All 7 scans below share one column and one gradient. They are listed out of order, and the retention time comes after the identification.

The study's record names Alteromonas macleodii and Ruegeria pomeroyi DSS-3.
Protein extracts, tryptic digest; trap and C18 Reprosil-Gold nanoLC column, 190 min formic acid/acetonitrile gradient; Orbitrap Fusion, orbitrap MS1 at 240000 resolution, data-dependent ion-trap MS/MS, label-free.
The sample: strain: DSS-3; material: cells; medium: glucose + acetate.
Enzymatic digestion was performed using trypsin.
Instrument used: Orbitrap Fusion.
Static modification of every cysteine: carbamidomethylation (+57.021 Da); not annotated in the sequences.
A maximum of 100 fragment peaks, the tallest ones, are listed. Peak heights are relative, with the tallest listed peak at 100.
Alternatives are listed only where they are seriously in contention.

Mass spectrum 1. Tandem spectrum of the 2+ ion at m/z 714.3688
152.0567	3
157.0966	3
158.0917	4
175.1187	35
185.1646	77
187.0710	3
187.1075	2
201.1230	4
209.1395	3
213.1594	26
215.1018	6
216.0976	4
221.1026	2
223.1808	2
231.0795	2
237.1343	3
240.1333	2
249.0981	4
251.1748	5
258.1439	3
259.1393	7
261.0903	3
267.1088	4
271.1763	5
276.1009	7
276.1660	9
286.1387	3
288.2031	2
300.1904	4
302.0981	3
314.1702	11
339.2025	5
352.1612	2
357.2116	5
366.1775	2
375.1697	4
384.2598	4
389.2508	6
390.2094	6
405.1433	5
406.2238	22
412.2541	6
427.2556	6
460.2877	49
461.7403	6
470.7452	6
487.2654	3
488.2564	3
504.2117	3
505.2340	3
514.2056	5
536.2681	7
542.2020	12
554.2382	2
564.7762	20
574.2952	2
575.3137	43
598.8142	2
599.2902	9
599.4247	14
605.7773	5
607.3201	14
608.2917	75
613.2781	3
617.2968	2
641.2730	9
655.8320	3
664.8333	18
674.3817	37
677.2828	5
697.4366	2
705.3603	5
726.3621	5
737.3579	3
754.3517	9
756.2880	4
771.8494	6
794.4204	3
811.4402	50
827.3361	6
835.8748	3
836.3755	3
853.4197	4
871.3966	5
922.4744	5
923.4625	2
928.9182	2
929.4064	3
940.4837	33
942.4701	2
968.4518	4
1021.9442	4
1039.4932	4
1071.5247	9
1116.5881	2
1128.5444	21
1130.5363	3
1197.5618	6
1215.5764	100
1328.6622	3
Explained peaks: 1215.58 (y11), 185.16 (a2), 608.29 (y11²⁺), 811.44 (y7), 460.29 (y4), 575.31 (y5), 674.38 (y6), 175.12 (y1), 940.48 (y8), 213.16 (b2), 406.22 (y7²⁺), 1128.54 (y10), 564.78 (y10²⁺), 664.83 (y12²⁺), 599.29 (b6-H2O), 754.35 (b7), 276.17 (y2), 1071.52 (y9), 536.27 (y9²⁺), 276.10 (internal SGM), 259.14 (y2-NH3), 470.75 (y8²⁺), 389.25 (y3), 215.10 (internal VD), 1197.56 (y11-H2O), 461.74 (y8-H2O²⁺), 339.20 (b4-H2O), 705.36 (prec-H2O²⁺), 726.36 (a7), 405.14 (internal SGME), 357.21 (b4), 922.47 (y8-H2O), 267.11 (internal EH), 968.45 (b9), 300.19 (b3), 158.09 (y1-NH3), 201.12 (internal IS), 853.42 (b8), 249.10 (internal EH-H2O), 1039.49 (b10), 1328.66 (y12), 258.14 (internal ISG), 237.13 (internal HV), 209.14 (internal HV-CO), 286.14 (internal VDA), 261.09 (internal ME), 488.26 (b5), 655.83 (y12-H2O²⁺), 187.07 (internal DA), 794.42 (y7-NH3), 352.16 (internal HVD), 617.30 (b6), 240.13 (internal ISG-H2O), 187.11 (internal VD-CO), 923.46 (y8-NH3), 366.18 (internal EHV)
Best candidate: VISGMEHVDAITR, 0.99
Eluted at 64.7 min

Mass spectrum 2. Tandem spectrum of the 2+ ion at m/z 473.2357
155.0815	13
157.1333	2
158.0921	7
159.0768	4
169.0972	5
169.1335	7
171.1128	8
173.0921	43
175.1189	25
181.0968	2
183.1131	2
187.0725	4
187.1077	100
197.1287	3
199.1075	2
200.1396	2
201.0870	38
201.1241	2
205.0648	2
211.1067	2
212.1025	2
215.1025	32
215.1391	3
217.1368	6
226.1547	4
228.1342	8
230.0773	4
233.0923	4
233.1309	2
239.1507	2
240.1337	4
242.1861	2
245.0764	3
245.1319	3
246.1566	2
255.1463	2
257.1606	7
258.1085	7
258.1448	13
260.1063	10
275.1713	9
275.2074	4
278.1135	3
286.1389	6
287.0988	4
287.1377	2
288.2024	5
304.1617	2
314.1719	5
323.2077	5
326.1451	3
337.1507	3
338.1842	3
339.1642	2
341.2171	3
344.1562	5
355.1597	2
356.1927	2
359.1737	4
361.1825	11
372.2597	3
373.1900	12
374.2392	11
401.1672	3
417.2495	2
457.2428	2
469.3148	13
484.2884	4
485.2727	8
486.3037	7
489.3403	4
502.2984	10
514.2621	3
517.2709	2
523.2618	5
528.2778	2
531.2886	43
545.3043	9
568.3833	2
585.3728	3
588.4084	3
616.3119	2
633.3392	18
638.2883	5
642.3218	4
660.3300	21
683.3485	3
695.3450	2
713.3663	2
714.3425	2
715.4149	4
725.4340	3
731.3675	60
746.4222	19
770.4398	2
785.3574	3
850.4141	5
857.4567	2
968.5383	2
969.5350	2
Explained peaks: 187.11 (a2), 731.37 (y7), 531.29 (y5), 215.10 (b2), 175.12 (y1), 660.33 (y6), 258.14 (a3), 361.18 (y3), 171.11 (internal VA), 228.13 (internal GLG), 258.11 (internal AEG), 158.09 (y1-NH3), 286.14 (b3), 344.16 (y3-NH3), 187.07 (internal EG), 159.08 (internal EG-CO), 514.26 (y5-NH3), 287.14 (y2-NH3), 457.24 (y4-NH3), 714.34 (y7-NH3), 304.16 (y2)
Best candidate: DVAEGLGER, 0.99
Likely co-fragmented peptide: AELMQVQK (2+, m/z 473.76): 201.09 (b2), 275.17 (y2), 314.17 (b3), 374.24 (y3), 502.30 (y4), 633.34 (y5), 746.42 (y6)
Eluted at 46.6 min

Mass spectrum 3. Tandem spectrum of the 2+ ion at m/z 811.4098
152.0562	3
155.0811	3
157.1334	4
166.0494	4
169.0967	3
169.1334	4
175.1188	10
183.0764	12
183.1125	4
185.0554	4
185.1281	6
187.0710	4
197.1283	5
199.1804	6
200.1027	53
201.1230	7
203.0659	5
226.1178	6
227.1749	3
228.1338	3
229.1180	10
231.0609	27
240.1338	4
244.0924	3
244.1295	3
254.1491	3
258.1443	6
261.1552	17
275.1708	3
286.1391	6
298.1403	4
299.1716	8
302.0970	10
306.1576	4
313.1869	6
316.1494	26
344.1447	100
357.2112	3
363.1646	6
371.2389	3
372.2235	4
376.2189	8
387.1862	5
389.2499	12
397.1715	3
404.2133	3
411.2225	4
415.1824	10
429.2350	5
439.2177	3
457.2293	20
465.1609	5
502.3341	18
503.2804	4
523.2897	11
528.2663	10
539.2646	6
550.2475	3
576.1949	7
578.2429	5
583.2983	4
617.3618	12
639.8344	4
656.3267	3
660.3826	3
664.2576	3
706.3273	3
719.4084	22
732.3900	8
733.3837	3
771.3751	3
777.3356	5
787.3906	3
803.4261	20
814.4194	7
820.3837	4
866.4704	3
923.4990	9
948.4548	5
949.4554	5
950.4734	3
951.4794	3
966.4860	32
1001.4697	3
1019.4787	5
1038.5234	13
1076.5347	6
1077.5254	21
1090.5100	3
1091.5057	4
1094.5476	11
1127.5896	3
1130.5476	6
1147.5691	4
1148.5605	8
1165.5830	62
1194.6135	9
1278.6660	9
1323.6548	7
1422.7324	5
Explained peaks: 344.14 (b3), 1165.58 (y10), 200.10 (internal AQ), 966.49 (y8), 231.06 (b2), 316.15 (a3), 1077.53 (y9-NH3), 457.23 (b4), 803.43 (y7), 502.33 (y4), 261.16 (y2), 617.36 (y5), 389.25 (y3), 1094.55 (y9), 415.18 (internal ADDL), 528.27 (b5), 302.10 (internal ADD), 229.12 (internal DL), 1278.67 (y11), 1148.56 (y10-NH3), 732.39 (y6), 201.12 (internal DL-CO), 185.13 (internal IA), 199.18 (internal LI-CO), 313.19 (internal IAQ), 1076.53 (y9-H2O), 363.16 (internal AQY), 539.26 (y9-NH3²⁺), 949.46 (y8-NH3), 465.16 (internal YADD), 203.07 (a2), 429.24 (a4), 639.83 (y11²⁺), 1147.57 (y10-H2O), 187.07 (internal AD), 157.13 (internal IA-CO), 583.30 (y10²⁺), 372.22 (y3-NH3), 227.17 (internal LI), 371.24 (y3-H2O), 244.13 (y2-NH3), 357.21 (internal DLK), 439.22 (b4-H2O), 656.33 (b6)
Best candidate: DDLIAQYADDLKNK, 0.99
Eluted at 97.2 min

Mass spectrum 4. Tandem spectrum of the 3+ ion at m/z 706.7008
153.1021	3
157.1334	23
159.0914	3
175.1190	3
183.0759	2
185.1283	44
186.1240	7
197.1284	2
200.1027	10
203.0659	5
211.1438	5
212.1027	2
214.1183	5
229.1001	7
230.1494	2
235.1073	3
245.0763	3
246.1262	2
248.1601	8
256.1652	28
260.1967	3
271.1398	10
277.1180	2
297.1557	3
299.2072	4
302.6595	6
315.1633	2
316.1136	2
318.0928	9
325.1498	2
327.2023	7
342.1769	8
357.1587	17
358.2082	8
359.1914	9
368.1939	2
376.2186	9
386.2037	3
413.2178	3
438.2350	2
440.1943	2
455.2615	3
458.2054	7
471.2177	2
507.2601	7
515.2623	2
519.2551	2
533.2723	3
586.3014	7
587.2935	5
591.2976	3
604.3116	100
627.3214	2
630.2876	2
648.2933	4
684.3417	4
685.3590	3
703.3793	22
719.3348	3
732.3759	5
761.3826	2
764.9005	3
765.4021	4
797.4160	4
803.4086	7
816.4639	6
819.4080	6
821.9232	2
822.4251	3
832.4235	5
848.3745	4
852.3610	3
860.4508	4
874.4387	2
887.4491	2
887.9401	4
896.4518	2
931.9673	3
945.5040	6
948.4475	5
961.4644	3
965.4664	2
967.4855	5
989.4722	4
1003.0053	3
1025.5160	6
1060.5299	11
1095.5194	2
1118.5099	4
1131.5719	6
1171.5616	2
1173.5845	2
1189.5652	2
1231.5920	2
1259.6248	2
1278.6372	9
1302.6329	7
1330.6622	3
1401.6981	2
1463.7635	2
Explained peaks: 604.31 (y5), 185.13 (b2), 256.17 (b3), 157.13 (a2), 703.38 (y6), 357.16 (internal PMQ), 1060.53 (y9), 271.14 (internal AAQ), 200.10 (internal AQ), 376.22 (y3), 1278.64 (y11), 359.19 (y3-NH3), 248.16 (y2), 342.18 (internal AAAQ), 358.21 (y3-H2O), 507.26 (y4), 586.30 (y5-H2O), 186.12 (internal GK), 229.10 (internal PM), 327.20 (b4), 1302.63 (b13), 458.21 (internal PMQT), 302.66 (y5²⁺), 1131.57 (y10), 945.50 (y8), 816.46 (y7), 587.29 (b12²⁺), 967.49 (y18²⁺), 832.42 (y15²⁺), 214.12 (internal AAA), 732.38 (y13²⁺), 299.21 (a4), 887.94 (y16-NH3²⁺), 797.42 (b16-H2O²⁺), 245.08 (internal DE), 297.16 (internal EGK-H2O), 1003.01 (y19²⁺), 455.26 (b5), 931.97 (y17²⁺), 386.20 (internal AEGK), 1463.76 (y13), 230.15 (y2-H2O), 887.45 (y16-H2O²⁺), 197.13 (internal VP), 1173.58 (b12), 316.11 (internal ADE), 315.16 (internal EGK), 896.45 (y16²⁺), 438.24 (b5-NH3)
Best candidate: IAAAQAEGKFADEIVPMQTK, 0.99
Eluted at 86.2 min

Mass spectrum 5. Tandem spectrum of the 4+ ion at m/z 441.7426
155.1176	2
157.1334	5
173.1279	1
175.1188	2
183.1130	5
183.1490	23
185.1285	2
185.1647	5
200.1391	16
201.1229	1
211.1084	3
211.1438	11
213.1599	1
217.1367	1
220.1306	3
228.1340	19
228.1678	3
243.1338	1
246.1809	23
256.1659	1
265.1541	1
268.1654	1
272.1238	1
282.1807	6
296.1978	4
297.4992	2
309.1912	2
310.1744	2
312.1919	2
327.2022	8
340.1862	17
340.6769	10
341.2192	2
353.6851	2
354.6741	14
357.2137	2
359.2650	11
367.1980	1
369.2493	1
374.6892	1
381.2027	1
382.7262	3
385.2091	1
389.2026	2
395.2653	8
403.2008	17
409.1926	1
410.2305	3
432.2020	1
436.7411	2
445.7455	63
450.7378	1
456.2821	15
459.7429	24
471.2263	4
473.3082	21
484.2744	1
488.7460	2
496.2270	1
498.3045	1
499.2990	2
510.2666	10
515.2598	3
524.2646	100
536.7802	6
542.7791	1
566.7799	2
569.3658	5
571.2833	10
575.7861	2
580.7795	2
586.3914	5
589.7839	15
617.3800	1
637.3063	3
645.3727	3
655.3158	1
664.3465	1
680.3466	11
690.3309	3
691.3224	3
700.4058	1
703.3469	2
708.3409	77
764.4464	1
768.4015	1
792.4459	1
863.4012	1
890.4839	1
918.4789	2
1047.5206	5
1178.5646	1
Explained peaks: 524.26 (b9²⁺), 708.34 (b6), 459.74 (b8²⁺), 183.15 (internal PI-CO), 246.18 (y2), 473.31 (y4), 228.13 (internal LN), 403.20 (b7²⁺), 340.19 (internal PIE), 200.14 (internal LN-CO), 456.28 (y4-NH3), 589.78 (b10²⁺), 354.67 (b6²⁺), 680.35 (a6), 211.14 (internal PI), 359.27 (y3), 571.28 (b5), 327.20 (internal NLV), 157.13 (a2), 185.16 (internal LV-CO), 569.37 (y5-NH3), 1047.52 (b9), 586.39 (y5), 471.23 (internal PIEM), 690.33 (b6-H2O), 515.26 (b9-H2O²⁺), 185.13 (b2), 341.22 (internal LNL), 918.48 (b8), 580.78 (b10-H2O²⁺), 703.35 (b12²⁺), 213.16 (internal LV), 409.19 (internal RDH), 243.13 (internal IE), 890.48 (a8), 700.41 (y6-NH3), 1178.56 (b10), 450.74 (b8-H2O²⁺)
Best candidate: ALDRDHPIEMLNLVK, 0.99
Eluted at 92.4 min

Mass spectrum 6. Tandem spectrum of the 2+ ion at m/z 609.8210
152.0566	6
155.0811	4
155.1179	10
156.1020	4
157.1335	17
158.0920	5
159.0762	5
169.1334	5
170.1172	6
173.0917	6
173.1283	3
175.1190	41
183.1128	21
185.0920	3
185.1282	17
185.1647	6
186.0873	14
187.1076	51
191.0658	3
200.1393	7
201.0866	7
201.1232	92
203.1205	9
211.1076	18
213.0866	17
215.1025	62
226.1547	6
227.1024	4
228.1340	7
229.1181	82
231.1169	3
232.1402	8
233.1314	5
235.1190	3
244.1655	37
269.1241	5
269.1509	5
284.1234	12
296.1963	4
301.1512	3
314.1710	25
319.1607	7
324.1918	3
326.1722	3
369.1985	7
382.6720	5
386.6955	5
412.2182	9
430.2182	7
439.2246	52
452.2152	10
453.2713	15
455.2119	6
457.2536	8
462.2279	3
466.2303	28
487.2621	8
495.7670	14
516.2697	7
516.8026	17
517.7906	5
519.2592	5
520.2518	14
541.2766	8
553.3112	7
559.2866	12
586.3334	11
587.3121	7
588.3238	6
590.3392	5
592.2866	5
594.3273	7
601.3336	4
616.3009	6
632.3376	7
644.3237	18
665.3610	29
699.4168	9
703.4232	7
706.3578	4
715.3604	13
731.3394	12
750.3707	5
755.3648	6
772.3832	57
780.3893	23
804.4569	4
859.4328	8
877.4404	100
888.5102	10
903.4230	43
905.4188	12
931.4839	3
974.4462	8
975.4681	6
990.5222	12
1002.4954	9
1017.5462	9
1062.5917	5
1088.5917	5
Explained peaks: 877.44 (y8), 201.12 (a2), 229.12 (b2), 439.22 (y8²⁺), 665.36 (y6), 466.23 (y4), 780.39 (y7), 211.11 (b2-H2O), 495.77 (y9²⁺), 990.52 (y9), 284.12 (internal PDA), 559.29 (internal PDAKF), 412.22 (internal PDAK), 859.43 (y8-H2O), 594.33 (y5), 430.22 (y8-H2O²⁺), 319.16 (y3), 301.15 (y3-H2O), 326.17 (internal LPD), 324.19 (b3-H2O)
Best candidate: EVLPDAKFGDK, 0.99
Likely co-fragmented peptide: DVVMGAGAFHGR (2+, m/z 608.80): 175.12 (y1), 215.10 (b2), 232.14 (y2), 314.17 (b3), 369.20 (y3), 516.27 (y4), 644.32 (y6), 715.36 (y7), 772.38 (y8), 903.42 (y9), 1002.50 (y10)
Eluted at 59.5 min

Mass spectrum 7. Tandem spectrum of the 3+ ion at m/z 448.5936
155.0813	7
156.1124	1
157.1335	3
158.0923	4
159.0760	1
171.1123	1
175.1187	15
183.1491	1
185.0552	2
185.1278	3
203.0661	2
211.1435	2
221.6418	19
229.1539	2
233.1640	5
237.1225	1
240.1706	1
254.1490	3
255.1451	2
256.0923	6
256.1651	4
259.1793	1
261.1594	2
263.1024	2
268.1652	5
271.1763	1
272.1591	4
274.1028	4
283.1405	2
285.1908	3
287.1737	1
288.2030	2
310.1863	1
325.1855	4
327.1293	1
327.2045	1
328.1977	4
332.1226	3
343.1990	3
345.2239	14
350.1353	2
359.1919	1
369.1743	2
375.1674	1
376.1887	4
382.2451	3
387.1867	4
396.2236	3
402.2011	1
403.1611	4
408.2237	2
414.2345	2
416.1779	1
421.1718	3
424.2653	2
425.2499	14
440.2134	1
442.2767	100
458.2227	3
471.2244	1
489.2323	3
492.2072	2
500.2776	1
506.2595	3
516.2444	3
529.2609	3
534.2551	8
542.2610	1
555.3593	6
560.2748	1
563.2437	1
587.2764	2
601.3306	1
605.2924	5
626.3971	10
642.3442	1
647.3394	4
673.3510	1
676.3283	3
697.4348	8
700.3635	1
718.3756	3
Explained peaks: 442.28 (y4), 221.64 (y4²⁺), 175.12 (y1), 425.25 (y4-NH3), 345.22 (y3), 626.40 (y6), 697.43 (y7), 534.26 (b5), 155.08 (internal PG), 555.36 (y5), 256.09 (internal DSA-H2O), 233.16 (a2), 268.17 (internal IPG), 328.20 (y3-NH3), 256.17 (internal AIA), 274.10 (internal DSA), 158.09 (y1-NH3), 647.34 (b6), 376.19 (b3), 387.19 (internal DSAI), 272.16 (internal SAI), 516.24 (b5-H2O), 185.13 (internal AI), 157.13 (internal AI-CO), 718.38 (b7), 332.12 (internal FDS-H2O), 506.26 (a5), 254.15 (internal SAI-H2O), 421.17 (internal FDSA), 343.20 (internal SAIA), 263.10 (internal FD), 261.16 (b2), 185.06 (internal DS-H2O), 350.14 (internal FDS), 424.27 (y4-H2O), 288.20 (y2), 203.07 (internal DS), 211.14 (internal IP), 271.18 (y2-NH3), 171.11 (internal GL), 183.15 (internal IP-CO), 700.36 (b7-H2O), 159.08 (internal SA), 327.20 (internal AIAA)
Best candidate: LFDSAIAAIPGLR, 0.99
Eluted at 113.6 min